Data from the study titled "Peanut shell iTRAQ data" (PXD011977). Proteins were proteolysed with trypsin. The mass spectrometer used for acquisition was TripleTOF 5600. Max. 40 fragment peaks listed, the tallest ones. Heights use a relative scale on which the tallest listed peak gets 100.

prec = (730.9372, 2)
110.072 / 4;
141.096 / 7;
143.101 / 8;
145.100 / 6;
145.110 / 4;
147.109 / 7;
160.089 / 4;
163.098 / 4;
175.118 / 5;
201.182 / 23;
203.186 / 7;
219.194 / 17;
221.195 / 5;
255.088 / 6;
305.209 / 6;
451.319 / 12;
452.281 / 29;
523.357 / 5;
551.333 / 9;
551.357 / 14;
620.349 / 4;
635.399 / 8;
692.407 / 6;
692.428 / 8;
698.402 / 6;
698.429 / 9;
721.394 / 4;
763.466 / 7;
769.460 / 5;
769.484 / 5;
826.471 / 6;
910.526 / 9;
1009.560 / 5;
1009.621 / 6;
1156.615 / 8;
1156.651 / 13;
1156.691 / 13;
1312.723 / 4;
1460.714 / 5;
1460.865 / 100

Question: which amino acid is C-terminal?
Lysine, written K.

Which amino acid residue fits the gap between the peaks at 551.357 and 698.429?
A gap of 147.072 fits phenylalanine (F), residue mass 147.068.

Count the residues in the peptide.
It has 8 residues.

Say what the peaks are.
451.319 → y(1)+ +K[+304.2054]
635.399 → y(3)+ +PS
692.428 → y(4)+ +G
763.466 → y(5)+ +A
910.526 → y(6)+ +F
452.281 → b(1)+ +[+304.2054]-F
551.357 → b(2)+ +V
698.429 → b(3)+ +F
769.460 → b(4)+ +A
826.471 → b(5)+ +G
523.357 → a(2)+

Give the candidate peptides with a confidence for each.
1. [+304.2054]-FVFAGPSK[+304.2054]: secure

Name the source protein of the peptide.
Patellin-3 (Ahy_B03g067309, A0A445A6E4), residues 486 to 493 (other genes whose proteins hold it: 3).

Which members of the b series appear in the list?
b1, b2, b3, b4 and b5.

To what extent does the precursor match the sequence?
The theoretical m/z is 730.9397, which gives an error of -3.4 ppm.